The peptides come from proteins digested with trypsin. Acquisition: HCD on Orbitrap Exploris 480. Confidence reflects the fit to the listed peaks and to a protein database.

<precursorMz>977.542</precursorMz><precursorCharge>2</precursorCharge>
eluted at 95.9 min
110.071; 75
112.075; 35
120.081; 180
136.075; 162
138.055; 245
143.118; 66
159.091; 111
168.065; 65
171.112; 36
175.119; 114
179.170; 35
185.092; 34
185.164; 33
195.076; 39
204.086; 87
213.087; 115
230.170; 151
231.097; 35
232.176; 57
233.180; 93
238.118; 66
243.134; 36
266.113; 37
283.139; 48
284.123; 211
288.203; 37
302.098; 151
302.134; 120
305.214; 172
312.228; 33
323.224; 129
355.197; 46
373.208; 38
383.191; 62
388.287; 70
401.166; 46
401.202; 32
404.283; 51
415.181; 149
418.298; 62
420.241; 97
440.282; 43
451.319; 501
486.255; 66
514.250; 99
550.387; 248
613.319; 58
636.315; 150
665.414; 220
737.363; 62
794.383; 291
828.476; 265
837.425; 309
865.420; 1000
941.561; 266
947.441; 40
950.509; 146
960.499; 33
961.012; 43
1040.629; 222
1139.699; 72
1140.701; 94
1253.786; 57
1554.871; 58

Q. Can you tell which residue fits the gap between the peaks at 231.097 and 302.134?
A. The spacing comes out at 71.037. That corresponds to alanine (A), residue mass 71.037.

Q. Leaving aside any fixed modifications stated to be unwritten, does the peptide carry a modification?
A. Yes - a TMTpro tag on K15.

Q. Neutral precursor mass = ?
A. 1953.069 Da, which is the difference m/z − 1.00728 multiplied by 2.

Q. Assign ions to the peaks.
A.
- 451.319: y1 +K(+304.21)
- 550.387: y2 +V
- 665.414: y3 +D
- 828.476: y4 +Y
- 941.561: y5 +L
- 1040.629: y6 +V
- 1139.699: y7 +V
- 231.097: b2 +ET
- 302.134: b3 +A
- 401.202: b4 +V
- 213.087: b2-H2O
- 284.123: b3-H2O
- 383.191: b4-H2O
- 373.208: a4
- 302.098: internal DGE
- 312.228: internal LVV
- 401.166: internal VDGE
- 415.181: internal DGEL
- 136.075: immonium Y
- 305.214: intact tag
- 1140.701: y7 13C

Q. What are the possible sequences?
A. ETAVDGELVVLYDVK(+304.21)
Certainty: 0.90

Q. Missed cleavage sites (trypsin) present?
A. No site was missed.

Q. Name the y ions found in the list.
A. y1, y2, y3, y4, y5, y6 and y7.